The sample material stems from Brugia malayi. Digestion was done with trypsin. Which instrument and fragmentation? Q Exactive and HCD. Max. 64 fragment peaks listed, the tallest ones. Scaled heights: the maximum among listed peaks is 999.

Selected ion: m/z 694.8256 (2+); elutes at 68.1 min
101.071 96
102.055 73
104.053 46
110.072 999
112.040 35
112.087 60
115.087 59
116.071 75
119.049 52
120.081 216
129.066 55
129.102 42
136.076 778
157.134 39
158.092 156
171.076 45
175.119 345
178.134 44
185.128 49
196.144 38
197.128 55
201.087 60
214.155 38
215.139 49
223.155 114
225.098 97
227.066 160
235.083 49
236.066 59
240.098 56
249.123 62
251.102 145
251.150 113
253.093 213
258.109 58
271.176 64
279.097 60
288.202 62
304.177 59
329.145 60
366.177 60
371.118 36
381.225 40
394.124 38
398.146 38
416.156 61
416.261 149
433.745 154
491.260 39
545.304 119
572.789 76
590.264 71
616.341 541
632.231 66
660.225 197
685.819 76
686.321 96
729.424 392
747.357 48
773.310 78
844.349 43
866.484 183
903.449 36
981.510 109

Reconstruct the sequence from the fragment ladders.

Precursor neutral mass is 1387.637 Da (m/z 694.8256, charge state 2+).

y-ion series, C-terminus onward, starting at 19.018 (water plus a proton):
y1 175.119: +156.101 = R
y2 288.202: +113.083 = L/I
y3 416.261: +128.059 = Q
y4 545.304: +129.043 = E
y5 616.341: +71.037 = A
y6 729.424: +113.083 = L/I
y7 866.484: +137.060 = H
y8 981.510: +115.026 = D
The whole peptide (MH+) lies 407.13 above the last y ion, matching residues left unassigned

The b series is read from the N-terminus and starts from a proton (1.007):
b(n) 660.225: +659.218 = residues left unassigned
b(n) 773.310: +113.085 = L/I
b(n) 844.349: +71.039 = A

Reading, N- to C-terminus: (407.13 Da)DHLAEQLR (unresolved stretches are given as masses). Read L as L or I.

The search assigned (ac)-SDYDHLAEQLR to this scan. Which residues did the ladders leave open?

407.13 Da is (ac)-SDY, whose residues add up to 407.133.
Calculated mass 1387.637 Da; observed 1387.637 Da.

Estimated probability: 0.99
Explained peaks:
101.07  Imm-Q
102.06  a1
110.07  Imm-H
112.09  Imm-R-NH3
136.08  Imm-Y
157.13  internal-LA-CO
158.09  y1-NH3
175.12  y1
185.13  internal-LA
201.09  internal-AE
223.16  internal-HL-CO
225.10  internal-DH-CO
227.07  b2-H2O
240.10  internal-EQ-H2O
251.10  internal-DY-CO
251.15  internal-HL
253.09  internal-DH
258.11  internal-EQ
271.18  y2-NH3
279.10  internal-DY
288.20  y2
329.15  internal-AEQ
366.18  internal-DHL
394.12  internal-DYD
416.16  internal-YDH
416.26  y3
433.75  y7 2+
491.26  y8 2+
545.30  y4
572.79  y9 2+
616.34  y5
632.23  a5
660.23  b5
685.82  p-H2O 2+
686.32  p-H2O 2+ iso1
729.42  y6
773.31  b6
844.35  b7
866.48  y7
981.51  y8